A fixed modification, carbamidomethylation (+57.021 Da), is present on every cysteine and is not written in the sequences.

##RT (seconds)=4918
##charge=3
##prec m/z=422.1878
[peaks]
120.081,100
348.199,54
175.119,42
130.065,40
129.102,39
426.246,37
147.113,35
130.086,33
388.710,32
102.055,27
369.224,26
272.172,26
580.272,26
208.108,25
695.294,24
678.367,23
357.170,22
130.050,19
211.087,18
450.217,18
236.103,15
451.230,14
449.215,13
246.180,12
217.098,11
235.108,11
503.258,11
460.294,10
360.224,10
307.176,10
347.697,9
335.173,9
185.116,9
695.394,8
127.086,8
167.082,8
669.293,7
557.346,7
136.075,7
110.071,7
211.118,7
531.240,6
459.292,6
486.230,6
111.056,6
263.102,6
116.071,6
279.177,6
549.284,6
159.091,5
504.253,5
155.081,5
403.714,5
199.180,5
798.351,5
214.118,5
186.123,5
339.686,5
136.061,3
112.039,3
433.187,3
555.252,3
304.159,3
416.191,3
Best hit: AREES(ph)WGPPR [99%]
Mods: phosphorylation on S5
Molecular formula: C51H78N17O19P
Precursor error: +1.4 ppm
From protein: Eukaryotic translation initiation factor 3 subunit A (EIF3A, Q14152)
Organism: Homo sapiens
Order not shown by the fragments: A1-E4, S5-W6
Explained peaks:
175.119,y1 +R
272.172,y2 +P
369.224,y3 +P
185.116,y3++
426.246,y4 +G
486.230,b4
211.118,b2-NH3
235.108,b4-NH3++
555.252,b5-H3PO4
798.351,b7-H3PO4
102.055,E immonium
159.091,W immonium

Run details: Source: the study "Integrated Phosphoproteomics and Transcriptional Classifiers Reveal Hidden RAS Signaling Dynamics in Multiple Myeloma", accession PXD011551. Sample from Homo sapiens. Recorded for this sample: health: multiple myeloma; strain: AMO-1; extract: phosphopeptide enrichment (Fe3+-IMAC). Digestion protease: trypsin. For these measurements the instrument was Q Exactive Plus and fragmentation was done by HCD.